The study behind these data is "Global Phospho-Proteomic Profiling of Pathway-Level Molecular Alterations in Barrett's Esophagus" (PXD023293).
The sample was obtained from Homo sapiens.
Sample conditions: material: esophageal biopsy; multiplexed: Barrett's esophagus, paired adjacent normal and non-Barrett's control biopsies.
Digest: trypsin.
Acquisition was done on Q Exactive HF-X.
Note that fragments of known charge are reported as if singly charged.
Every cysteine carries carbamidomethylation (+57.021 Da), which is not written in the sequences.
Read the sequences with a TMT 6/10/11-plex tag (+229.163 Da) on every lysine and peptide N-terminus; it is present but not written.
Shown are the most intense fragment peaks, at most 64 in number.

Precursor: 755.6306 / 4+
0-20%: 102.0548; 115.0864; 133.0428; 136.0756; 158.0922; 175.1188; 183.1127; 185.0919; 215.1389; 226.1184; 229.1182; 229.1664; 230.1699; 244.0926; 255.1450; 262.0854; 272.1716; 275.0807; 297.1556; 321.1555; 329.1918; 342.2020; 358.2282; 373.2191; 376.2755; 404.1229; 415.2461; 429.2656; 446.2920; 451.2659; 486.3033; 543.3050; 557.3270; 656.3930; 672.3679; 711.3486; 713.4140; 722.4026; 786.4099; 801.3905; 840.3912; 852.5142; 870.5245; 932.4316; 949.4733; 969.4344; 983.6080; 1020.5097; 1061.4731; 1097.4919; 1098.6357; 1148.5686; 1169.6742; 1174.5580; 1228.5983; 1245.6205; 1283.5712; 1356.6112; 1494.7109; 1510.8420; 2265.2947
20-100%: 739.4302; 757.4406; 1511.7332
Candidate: QAQVTLIDATTCNEPQAYNDAITPR
Estimated confidence: near certain
Molecular formula: C125[13C]4H208N35[15N]O45S | Error: +0.4 ppm | Explained intensity: 56% | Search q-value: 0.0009 | Species: Homo sapiens | Residues the ladder does not order: T10-E14, D20-A21
Ion assignments: 739.43 b(5)-H2O, 757.44 b(5), 557.33 b(3), 1245.62 y(11), 870.52 b(6), 656.39 b(4), 175.12 y(1), 852.51 b(6)-H2O, 136.08 immonium Y, 373.22 y(3), 272.17 y(2), 1020.51 y(9), 786.41 y(7), 949.47 y(8), 226.12 internal PQ, 230.17 tag ion, 429.27 b(2), 983.61 b(7), 672.37 y(6), 1098.64 b(8), 486.30 y(4), 255.15 y(2)-NH3, 297.16 internal PQA, 358.23 b(1), 404.12 internal CNE, 275.08 internal CN, 133.04 immonium C(cam), 1228.60 y(11)-NH3, 262.09 internal TC, 1148.57 y(10), 244.09 internal NE, 215.14 internal TL, 1169.67 b(9), 158.09 y(1)-NH3, 102.05 immonium E, 229.12 internal ID, 342.20 internal LID